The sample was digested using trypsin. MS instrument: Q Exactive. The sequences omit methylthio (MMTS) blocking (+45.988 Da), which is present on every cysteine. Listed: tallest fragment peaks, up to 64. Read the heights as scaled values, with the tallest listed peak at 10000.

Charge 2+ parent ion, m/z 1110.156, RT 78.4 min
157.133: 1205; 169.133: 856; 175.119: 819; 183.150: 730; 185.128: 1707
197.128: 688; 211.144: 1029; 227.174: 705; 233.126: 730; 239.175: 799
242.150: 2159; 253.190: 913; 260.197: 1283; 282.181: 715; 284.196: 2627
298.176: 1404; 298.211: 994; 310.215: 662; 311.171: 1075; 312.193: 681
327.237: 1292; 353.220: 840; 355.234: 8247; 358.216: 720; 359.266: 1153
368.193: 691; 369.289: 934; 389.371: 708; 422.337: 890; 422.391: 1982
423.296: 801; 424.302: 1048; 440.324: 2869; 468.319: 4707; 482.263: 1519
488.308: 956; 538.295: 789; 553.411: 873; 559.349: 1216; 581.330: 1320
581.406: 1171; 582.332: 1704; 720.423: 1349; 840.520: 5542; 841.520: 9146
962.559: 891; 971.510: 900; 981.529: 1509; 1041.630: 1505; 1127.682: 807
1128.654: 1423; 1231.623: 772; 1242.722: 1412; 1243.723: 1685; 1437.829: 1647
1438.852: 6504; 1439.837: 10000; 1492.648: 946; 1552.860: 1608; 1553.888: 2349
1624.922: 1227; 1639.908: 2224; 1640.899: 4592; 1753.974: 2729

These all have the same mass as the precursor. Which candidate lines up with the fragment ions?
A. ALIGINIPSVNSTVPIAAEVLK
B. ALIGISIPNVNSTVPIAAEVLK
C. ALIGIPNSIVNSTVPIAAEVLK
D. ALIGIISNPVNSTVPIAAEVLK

D, peptide ALIGIISNPVNSTVPIAAEVLK. A count of matched b and y ions gives 10 for A, 10 for B, 10 for C and 12 for D.

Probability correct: 99%
Marked peaks: 157.133 -> a_2; 185.128 -> b_2; 260.197 -> y_2; 282.181 -> int(PIA); 284.196 -> int(LIG); 298.176 -> int(TVP); 298.211 -> b_3; 310.215 -> int(VPI); 311.171 -> int(NPV); 327.237 -> a_4; 353.220 -> int(PIAA); 355.234 -> b_4; 359.266 -> y_3; 440.324 -> a_5; 468.319 -> b_5; 482.263 -> int(PIAAE); 488.308 -> y_4; 553.411 -> a_6; 559.349 -> y_5; 581.330 -> int(PIAAEV); 581.406 -> b_6; 840.520 -> y_8; 1127.682 -> y_11; 1437.829 -> y_14